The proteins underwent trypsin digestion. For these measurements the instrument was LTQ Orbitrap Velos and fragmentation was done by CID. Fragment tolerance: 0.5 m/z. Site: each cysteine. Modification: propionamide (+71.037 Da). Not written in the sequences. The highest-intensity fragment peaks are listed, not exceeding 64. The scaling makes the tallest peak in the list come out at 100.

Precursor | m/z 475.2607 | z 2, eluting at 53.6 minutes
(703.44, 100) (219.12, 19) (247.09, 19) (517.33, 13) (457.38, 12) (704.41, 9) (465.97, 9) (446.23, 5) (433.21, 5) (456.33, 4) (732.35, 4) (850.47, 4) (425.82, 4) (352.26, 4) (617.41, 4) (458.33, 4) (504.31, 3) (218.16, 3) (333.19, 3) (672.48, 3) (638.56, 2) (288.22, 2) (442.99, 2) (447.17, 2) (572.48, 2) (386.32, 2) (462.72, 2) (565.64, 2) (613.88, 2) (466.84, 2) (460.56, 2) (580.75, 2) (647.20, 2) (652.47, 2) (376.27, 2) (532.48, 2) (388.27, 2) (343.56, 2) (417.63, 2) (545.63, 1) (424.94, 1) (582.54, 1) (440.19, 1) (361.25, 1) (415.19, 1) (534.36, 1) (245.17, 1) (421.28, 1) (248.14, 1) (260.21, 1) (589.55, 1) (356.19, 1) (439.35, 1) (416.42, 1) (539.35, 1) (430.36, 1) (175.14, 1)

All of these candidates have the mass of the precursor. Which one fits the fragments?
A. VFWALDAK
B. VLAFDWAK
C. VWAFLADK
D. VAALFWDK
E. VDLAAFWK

Choose A, VFWALDAK.

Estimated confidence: 99%
Marked peaks: {"y6": 703.44, "a2": 219.12, "b2": 247.09, "y5": 517.33, "y6+i": 704.41, "precursor-H2O^2": 465.97, "y4": 446.23, "b3": 433.21, "b6": 732.35, "y7": 850.47, "y7^2": 425.82, "y6^2": 352.26, "b5": 617.41, "b4": 504.31, "y2": 218.16, "y3": 333.19, "y4+i": 447.17}